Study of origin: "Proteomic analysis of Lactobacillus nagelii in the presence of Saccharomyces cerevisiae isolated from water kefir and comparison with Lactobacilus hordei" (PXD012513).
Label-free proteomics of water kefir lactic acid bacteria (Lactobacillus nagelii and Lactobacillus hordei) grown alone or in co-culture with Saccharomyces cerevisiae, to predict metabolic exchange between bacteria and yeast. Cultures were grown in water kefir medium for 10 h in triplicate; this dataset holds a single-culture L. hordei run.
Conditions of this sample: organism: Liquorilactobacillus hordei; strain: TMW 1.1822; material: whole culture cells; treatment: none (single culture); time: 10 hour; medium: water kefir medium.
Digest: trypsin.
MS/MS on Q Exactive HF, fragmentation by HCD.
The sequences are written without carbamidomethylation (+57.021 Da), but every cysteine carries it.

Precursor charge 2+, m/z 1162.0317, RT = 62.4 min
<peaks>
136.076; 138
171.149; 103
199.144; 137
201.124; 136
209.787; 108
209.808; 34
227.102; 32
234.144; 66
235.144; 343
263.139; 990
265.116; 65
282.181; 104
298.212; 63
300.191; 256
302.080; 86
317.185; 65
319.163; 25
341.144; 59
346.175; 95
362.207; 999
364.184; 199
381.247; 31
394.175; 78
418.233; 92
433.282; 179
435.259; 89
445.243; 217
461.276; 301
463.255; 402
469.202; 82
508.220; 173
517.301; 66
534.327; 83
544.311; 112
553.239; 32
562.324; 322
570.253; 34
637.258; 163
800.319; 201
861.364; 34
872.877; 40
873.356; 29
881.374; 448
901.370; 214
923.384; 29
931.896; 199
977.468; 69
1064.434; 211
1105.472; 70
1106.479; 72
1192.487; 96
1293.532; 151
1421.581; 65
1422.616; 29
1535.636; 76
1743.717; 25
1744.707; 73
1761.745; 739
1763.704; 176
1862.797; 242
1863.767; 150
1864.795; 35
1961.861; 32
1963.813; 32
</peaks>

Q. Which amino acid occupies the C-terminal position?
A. K, that is, lysine.

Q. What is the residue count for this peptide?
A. 19 residues.

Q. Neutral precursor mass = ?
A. (m/z − 1.00728) × 2 = 2322.049 Da.

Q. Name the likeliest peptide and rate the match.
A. YVVVTPENQTQYTYENCSK - 0.99

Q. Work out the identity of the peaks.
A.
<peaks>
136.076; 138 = immonium Y
171.149; 103 = internal-VV-CO
199.144; 137 = internal-VV
201.124; 136 = internal-VT
209.787; 108 = unknown
209.808; 34 = unknown
227.102; 32 = internal-PE
234.144; 66 = y(2)
235.144; 343 = a(2)
263.139; 990 = b(2)
265.116; 65 = internal-YT
282.181; 104 = internal-VVT-H2O
298.212; 63 = internal-VVV
300.191; 256 = internal-VVT
302.080; 86 = unknown
317.185; 65 = unknown
319.163; 25 = unknown
341.144; 59 = internal-PEN
346.175; 95 = unknown
362.207; 999 = b(3)
364.184; 199 = unknown
381.247; 31 = unknown
394.175; 78 = y(3)
418.233; 92 = unknown
433.282; 179 = a(4)
435.259; 89 = unknown
445.243; 217 = unknown
461.276; 301 = b(4)
463.255; 402 = unknown
469.202; 82 = internal-PENQ
508.220; 173 = y(4)
517.301; 66 = unknown
534.327; 83 = a(5)
544.311; 112 = b(5)-H2O
553.239; 32 = unknown
562.324; 322 = b(5)
570.253; 34 = internal-PENQT
637.258; 163 = y(5)
800.319; 201 = y(6)
861.364; 34 = unknown
872.877; 40 = unknown
873.356; 29 = unknown
881.374; 448 = y(14)²⁺
901.370; 214 = y(7)
923.384; 29 = y(15)-NH3²⁺
931.896; 199 = y(15)²⁺
977.468; 69 = unknown
1064.434; 211 = y(8)
1105.472; 70 = unknown
1106.479; 72 = unknown
1192.487; 96 = y(9)
1293.532; 151 = y(10)
1421.581; 65 = y(11)
1422.616; 29 = unknown
1535.636; 76 = y(12)
1743.717; 25 = y(14)-H2O
1744.707; 73 = y(14)-NH3
1761.745; 739 = y(14)
1763.704; 176 = unknown
1862.797; 242 = y(15)
1863.767; 150 = unknown
1864.795; 35 = unknown
1961.861; 32 = y(16)
1963.813; 32 = unknown
</peaks>

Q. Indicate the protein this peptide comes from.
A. D-alanine--D-alanine ligase (ddl, A0A3Q8C9A4, Liquorilactobacillus hordei), residues 154 to 172.

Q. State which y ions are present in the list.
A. y2, y3, y4, y5, y6, y7, y8, y9, y10, y11, y12, y14, y15 and y16.